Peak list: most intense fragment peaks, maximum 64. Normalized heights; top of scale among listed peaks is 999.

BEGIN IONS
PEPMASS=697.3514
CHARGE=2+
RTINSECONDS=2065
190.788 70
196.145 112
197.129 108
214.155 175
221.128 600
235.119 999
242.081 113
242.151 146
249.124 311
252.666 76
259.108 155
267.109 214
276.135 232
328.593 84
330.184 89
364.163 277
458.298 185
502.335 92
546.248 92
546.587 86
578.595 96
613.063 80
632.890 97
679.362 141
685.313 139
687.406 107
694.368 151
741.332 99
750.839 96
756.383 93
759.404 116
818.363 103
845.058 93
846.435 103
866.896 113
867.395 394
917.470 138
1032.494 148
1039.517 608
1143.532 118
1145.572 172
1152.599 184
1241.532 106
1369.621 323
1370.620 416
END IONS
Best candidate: TFIDASGNVDVQK
How sure: fairly confident, 90%
Mods: none | Chemical formula: C60H96N16O22 | Calculated mass: 1392.6885 Da | Precursor mass error: -0.2 ppm | Explained intensity: 19% | Cleavages seen: 5 of 12 | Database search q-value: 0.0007 | From protein: FusA/NodT family protein (CT0376, Q8KFF1) | Protein's organism: Chlorobaculum tepidum | Order not fixed by the main ion series: T1-F2, G7-K13
Identified fragments:
mz,ion
221.13,a2
249.12,b2
1145.57,y11
1032.49,y10
917.47,y9
759.40,y7
846.44,y8

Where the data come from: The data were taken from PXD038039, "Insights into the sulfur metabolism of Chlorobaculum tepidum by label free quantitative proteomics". Origin (species): Chlorobaculum tepidum TLS. The sample: material: extracellular sulfur globules; time: 40 hours post incubation. Proteins were digested with trypsin. Fragmentation type: HCD.